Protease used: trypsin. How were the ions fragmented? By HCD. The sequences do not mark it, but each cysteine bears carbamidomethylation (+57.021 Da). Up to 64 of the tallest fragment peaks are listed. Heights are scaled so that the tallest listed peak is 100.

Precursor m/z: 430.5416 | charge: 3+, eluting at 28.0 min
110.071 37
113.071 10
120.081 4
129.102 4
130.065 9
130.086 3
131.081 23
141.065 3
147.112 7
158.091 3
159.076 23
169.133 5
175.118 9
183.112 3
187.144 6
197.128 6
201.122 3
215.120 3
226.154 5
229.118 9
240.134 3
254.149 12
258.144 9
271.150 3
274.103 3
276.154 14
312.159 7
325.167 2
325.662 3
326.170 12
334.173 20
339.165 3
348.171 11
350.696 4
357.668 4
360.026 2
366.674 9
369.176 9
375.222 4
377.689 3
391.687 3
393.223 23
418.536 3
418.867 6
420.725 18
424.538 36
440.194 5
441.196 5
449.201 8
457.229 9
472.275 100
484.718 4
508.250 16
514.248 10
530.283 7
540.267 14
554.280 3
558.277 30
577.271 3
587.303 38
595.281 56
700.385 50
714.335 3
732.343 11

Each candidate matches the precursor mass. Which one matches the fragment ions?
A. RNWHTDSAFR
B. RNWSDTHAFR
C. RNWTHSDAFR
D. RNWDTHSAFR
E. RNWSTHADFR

C, namely RNWTHSDAFR. Ion matches (b and y): 9 for A, 8 for B, 14 for C, 7 for D and 7 for E.

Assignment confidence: confident, 99%
Fragment matches: immonium H 110.071, immonium F 120.081, y1-NH3+ 158.091, y1+ 175.118, b3++ 229.118, b2+ 271.150, internal-SDA 274.103, b5-H2O++ 339.165, b5++ 348.171, y6-H2O++ 357.668, y6++ 366.674, b6++ 391.687, y3+ 393.223, prec-H2O+++ 424.538, b7-H2O++ 440.194, b7++ 449.201, b3+ 457.229, b8++ 484.718, y4+ 508.250, a4+ 530.283, b4-H2O+ 540.267, b4+ 558.277, y5-H2O+ 577.271, y5+ 595.281, y6-H2O+ 714.335, y6+ 732.343